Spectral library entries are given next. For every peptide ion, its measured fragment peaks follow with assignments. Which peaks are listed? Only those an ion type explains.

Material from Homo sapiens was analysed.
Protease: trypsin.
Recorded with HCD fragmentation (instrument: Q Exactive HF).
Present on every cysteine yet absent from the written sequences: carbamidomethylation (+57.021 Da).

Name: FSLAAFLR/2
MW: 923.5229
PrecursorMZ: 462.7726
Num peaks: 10
86.097 999 immonium L/I
120.081 500 immonium F
175.118 198 y1
207.115 114 a2
235.107 63 b2
288.206 58 y2
506.313 84 y4
577.344 200 y5
690.437 122 y6
777.456 115 y7
How sure: 99%

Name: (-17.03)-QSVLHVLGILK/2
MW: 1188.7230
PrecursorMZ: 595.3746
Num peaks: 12
84.045 78 a1
84.082 99 immonium K-NH3
86.097 999 immonium L/I
110.072 113 immonium H
129.103 168 y1-H2O
130.087 81 y1-NH3
147.114 194 y1
260.198 85 y2
548.279 84 b5
647.350 52 b6
760.435 49 b7
817.464 98 b8
How sure: 99%